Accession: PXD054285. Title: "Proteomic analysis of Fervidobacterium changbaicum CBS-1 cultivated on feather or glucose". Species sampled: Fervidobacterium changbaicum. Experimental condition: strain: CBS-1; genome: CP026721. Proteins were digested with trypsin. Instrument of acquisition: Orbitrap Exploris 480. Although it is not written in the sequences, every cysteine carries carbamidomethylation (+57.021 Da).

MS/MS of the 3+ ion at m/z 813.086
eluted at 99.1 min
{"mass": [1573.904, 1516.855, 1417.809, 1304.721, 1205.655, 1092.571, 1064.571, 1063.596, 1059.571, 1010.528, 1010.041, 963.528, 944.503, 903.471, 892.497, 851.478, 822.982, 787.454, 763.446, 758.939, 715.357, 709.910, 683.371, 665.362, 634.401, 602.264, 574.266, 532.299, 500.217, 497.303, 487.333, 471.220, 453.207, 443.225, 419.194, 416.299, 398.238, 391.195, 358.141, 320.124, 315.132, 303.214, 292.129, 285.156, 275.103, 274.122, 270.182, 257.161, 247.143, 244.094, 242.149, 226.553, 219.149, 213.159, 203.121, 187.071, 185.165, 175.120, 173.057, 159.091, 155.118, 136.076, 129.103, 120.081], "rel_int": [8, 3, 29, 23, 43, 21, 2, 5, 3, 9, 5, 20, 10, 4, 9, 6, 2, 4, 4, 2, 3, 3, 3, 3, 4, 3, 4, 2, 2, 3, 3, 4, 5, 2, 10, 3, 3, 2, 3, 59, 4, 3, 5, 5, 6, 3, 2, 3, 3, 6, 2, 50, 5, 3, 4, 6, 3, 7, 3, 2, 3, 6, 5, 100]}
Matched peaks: 175.120 y1 +R | 303.214 y2 +K | 416.299 y3 +I | 487.333 y4 +A | 634.401 y5 +F | 763.446 y6 +E | 892.497 y7 +E | 963.528 y8 +A | 1092.571 y9 +E | 1205.655 y10 +L | 1304.721 y11 +V | 1417.809 y12 +L | 1516.855 y13 +V | 758.939 y13^2 | 1573.904 y14 +G | 787.454 y14^2 | 822.982 y15^2 +A | 851.478 y16^2 +G | 944.503 y18^2 +GE | 1010.041 y19^2 +M | 1059.571 y20^2 +V | 173.057 b2 +DG | 320.124 b3 +F | 419.194 b4 +V | 292.129 a3 | 391.195 a4 | 185.165 int(VL-CO) | 187.071 int(GE) | 213.159 int(VL) | 219.149 int(FV-CO) | 244.094 int(GEG) | 247.143 int(FV) | 270.182 int(GVL) | 285.156 int(GAGV) | 315.132 int(GEGA) | 120.081 immonium F
Ranked matches:
1) DGFVMGEGAGVLVLEAEEFAIKR | very strong, 99%
Modifications: none; Bonds covered: 20 of 22; Neutral mass: 2436.236 Da; Order not shown by the fragments: D1-G2, G6-E7